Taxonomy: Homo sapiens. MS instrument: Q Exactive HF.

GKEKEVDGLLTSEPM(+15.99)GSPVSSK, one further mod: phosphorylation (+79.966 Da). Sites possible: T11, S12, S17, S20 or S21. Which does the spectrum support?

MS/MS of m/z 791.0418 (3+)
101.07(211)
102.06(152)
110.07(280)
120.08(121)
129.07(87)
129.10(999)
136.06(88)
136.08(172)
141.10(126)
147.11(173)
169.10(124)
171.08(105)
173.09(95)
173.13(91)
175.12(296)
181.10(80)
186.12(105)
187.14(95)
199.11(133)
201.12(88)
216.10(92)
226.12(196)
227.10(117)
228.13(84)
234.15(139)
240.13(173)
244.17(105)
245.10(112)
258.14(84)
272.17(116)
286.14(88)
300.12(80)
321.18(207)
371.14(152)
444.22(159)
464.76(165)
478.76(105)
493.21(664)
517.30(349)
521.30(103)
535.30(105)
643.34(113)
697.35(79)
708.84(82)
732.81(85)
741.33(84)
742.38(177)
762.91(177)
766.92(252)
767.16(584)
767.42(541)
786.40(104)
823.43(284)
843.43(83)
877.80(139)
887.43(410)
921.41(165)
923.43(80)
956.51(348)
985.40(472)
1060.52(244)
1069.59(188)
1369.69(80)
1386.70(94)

Site: S17. Peptide: GKEKEVDGLLTSEPM(+15.99)GS(+79.97)PVSSK. The fragment evidence, y_3 at 321.18 and y_5 at 517.30, agrees with S17 but not with S20. On the basis of y_2 at 234.15, y_3 at 321.18 and y_5 at 517.30, the site that fits is S17, not S21. A modification at S17 accounts for y_9^2 at 493.21, b_14^2 at 742.38 and y_9 at 985.40, whereas one at S12 does not.

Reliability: almost certain, 99%
Identified fragments:
- Imm-E, 102.06
- y_1-H2O, 129.10
- y_1, 147.11
- b_2-NH3, 169.10
- b_2, 186.12
- y_2, 234.15
- DGL internal, 286.14
- y_3, 321.18
- y_9-H3PO4^2, 444.22
- b_9^2, 478.76
- y_9^2, 493.21
- y_5, 517.30
- b_10^2, 535.30
- y_7-H3PO4, 643.34
- y_7, 741.33
- b_14^2, 742.38
- b_7, 786.40
- b_8, 843.43
- y_9-H3PO4, 887.43
- y_9-CH4SO, 921.41
- b_9, 956.51
- y_9, 985.40
- b_10, 1069.59
- b_13-NH3, 1369.69
- b_13, 1386.70